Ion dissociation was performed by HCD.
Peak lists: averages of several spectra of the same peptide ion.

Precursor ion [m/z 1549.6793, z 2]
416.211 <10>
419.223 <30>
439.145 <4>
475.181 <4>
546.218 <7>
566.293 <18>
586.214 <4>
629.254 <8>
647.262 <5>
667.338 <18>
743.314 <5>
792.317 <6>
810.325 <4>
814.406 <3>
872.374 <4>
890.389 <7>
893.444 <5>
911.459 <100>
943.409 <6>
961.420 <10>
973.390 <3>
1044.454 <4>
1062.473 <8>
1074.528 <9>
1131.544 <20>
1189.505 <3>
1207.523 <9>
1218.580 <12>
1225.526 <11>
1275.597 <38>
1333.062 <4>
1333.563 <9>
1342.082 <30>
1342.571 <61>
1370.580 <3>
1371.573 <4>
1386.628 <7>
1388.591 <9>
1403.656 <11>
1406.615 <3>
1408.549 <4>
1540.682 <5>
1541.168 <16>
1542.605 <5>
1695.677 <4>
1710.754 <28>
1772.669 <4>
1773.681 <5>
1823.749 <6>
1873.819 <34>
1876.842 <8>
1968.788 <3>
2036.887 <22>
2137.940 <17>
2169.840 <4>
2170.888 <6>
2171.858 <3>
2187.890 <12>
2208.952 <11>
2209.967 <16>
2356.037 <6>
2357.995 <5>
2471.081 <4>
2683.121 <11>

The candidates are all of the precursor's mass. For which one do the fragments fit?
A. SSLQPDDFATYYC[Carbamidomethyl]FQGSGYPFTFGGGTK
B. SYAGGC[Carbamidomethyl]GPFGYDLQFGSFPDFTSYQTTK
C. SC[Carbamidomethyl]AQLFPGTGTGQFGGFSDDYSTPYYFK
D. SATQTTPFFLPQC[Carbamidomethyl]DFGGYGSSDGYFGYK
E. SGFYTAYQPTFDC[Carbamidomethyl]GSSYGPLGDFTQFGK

A, SSLQPDDFATYYC[Carbamidomethyl]FQGSGYPFTFGGGTK. Ion matches (b and y): 29 for A, 0 for B, 1 for C, 1 for D and 0 for E.

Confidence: very strong
Peaks accounted for: b4 = 416.211, y5 = 419.223, PDDF internal = 475.181, PDDFA internal = 546.218, y6 = 566.293, PDDFAT internal = 647.262, y7 = 667.338, b7 = 743.314, y8 = 814.406, b8-H2O = 872.374, b8 = 890.389, y9-H2O = 893.444, y9 = 911.459, b9-H2O = 943.409, b9 = 961.420, b10-H2O = 1044.454, b10 = 1062.473, y10 = 1074.528, y11 = 1131.544, b11-H2O = 1207.523, y12 = 1218.580, b11 = 1225.526, y13 = 1275.597, y24-H2O^2 = 1333.062, y24-NH3^2 = 1333.563, y24^2 = 1342.082, y24^2 iso1 = 1342.571, b12-H2O = 1370.580, b12-NH3 = 1371.573, y14-NH3 = 1386.628, b12 = 1388.591, y14 = 1403.656, parent-H2O^2 = 1540.682, parent-NH3^2 = 1541.168, b14 = 1695.677, y16 = 1710.754, b15 = 1823.749, y17 = 1873.819, y18 = 2036.887, y19 = 2137.940, b19-H2O = 2169.840, b19-NH3 = 2170.888, b19-NH3 iso1 = 2171.858, b19 = 2187.890, y20 = 2208.952, y20 iso1 = 2209.967, y21 = 2356.037, y22 = 2471.081, y24 = 2683.121